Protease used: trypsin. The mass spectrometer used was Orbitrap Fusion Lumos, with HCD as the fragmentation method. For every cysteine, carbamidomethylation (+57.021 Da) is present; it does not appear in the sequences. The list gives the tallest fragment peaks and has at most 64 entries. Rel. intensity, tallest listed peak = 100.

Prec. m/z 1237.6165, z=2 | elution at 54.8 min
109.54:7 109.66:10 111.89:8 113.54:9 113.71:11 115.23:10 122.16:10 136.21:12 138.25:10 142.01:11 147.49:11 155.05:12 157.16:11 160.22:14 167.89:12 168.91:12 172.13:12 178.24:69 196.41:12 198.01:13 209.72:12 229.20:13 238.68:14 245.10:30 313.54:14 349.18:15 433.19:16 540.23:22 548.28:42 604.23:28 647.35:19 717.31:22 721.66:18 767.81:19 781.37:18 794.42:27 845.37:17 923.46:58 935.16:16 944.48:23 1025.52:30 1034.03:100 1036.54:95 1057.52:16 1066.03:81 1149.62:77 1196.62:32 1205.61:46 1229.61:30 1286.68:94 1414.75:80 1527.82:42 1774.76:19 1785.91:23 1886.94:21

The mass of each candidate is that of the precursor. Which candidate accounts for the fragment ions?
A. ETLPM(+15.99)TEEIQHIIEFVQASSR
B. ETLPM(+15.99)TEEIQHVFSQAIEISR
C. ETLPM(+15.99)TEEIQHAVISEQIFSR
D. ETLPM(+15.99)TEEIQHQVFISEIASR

A fits best. b and y ions matched in the spectrum: 13 for A, 7 for B, 7 for C and 7 for D.

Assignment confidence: 0.99
Peak assignments: internal PM(+15.99) 245.10, y3 349.18, y5 548.28, internal PM(+15.99)TEE 604.23, y6 647.35, internal PM(+15.99)TEEI 717.31, y7 794.42, y8 923.46, y18-CH4SO^2 1034.03, y9 1036.54, y18-NH3^2 1057.52, y18^2 1066.03, y10 1149.62, precursor-CH4SO^2 1205.61, y11 1286.68, y12 1414.75, y13 1527.82, y15 1785.91, y16 1886.94